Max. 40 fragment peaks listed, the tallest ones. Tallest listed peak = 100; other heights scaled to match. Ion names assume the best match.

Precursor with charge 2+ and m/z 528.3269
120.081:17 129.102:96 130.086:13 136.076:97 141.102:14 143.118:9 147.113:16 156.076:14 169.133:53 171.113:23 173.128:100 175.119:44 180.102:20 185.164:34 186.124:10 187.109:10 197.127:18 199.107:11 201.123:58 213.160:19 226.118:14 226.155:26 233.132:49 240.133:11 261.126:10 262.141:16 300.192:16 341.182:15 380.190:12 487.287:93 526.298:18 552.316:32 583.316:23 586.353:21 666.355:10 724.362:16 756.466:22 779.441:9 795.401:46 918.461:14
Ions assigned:
- y1-18, 129.10
- y1-17, 130.09
- y1, 147.11
- a2, 173.13
- b2, 201.12
- y2, 262.14
- b3, 300.19
- int PKD, 341.18
- y4, 487.29
- y5, 586.35
- y7, 756.47
First choice: SLVAVVPKDK (prob. 99%)
PTMs: none
Molecular formula: C48H86N12O14
Theoretical neutral mass: 1054.6386 Da
Backbone bonds with an ion: 6 of 9
Measured neutral mass: 1054.639 Da
Termini: one end was not made by the enzyme

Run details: The sample: material: conidial surface peptides (trypsin shaving); medium: potato dextrose agar. Digested with trypsin. Data were collected on Q Exactive HF.